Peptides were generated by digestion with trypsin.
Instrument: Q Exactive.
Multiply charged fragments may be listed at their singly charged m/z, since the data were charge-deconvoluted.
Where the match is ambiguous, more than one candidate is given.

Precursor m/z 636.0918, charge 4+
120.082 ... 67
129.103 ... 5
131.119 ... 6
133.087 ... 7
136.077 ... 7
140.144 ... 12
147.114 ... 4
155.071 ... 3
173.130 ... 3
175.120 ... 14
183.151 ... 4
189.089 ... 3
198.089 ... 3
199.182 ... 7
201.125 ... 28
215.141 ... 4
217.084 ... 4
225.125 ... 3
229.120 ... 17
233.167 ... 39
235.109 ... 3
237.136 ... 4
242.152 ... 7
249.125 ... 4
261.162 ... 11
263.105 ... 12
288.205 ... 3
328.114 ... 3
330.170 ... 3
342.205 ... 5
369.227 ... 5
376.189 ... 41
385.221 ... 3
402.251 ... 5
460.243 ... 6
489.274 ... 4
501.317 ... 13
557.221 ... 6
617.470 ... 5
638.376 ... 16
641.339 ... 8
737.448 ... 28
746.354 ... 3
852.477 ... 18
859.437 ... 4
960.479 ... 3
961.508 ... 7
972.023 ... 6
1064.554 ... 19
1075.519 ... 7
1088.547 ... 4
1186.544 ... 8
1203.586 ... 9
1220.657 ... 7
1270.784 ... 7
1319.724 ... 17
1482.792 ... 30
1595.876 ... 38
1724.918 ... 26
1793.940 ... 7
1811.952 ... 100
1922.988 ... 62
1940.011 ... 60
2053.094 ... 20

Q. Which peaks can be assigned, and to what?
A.
- imm F, 120.08
- imm Y, 136.08
- y1, 175.12
- internal SE-CO, 189.09
- internal DL-CO, 201.13
- internal SE, 217.08
- internal DL, 229.12
- a2, 233.17
- internal FD-CO, 235.11
- internal VH, 237.14
- internal IQ, 242.15
- b2, 261.16
- internal FD, 263.11
- y2, 288.21
- internal PDD, 328.11
- internal SEL, 330.17
- internal DLI, 342.21
- y6++, 369.23
- b3, 376.19
- y3-NH3, 385.22
- y3, 402.25
- b4, 489.27
- y4, 501.32
- y5, 638.38
- y6, 737.45
- y7, 852.48
- y16-H2O++, 961.51
- y9, 1064.55
- y10, 1220.66
- y11, 1319.72
- y12, 1482.79
- y13, 1595.88
- y14, 1724.92
- y15-H2O, 1793.94
- y15, 1811.95
- y16-NH3, 1922.99
- y16, 1940.01
- y17, 2053.09

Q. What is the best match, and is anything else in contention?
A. LFDLIQSELYVRPDDVHVNIR, very strong, 99%

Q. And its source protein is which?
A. RanBP2-like and GRIP domain-containing protein 3 (RGPD3, A6NKT7), residues 150 to 170; number of other genes with the same peptide: 4.

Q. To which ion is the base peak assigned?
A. m/z 1811.952 represents y15, namely the last 15 residues (SELYVRPDDVHVNIR), charge 1+.

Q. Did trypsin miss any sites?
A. Zero missed sites.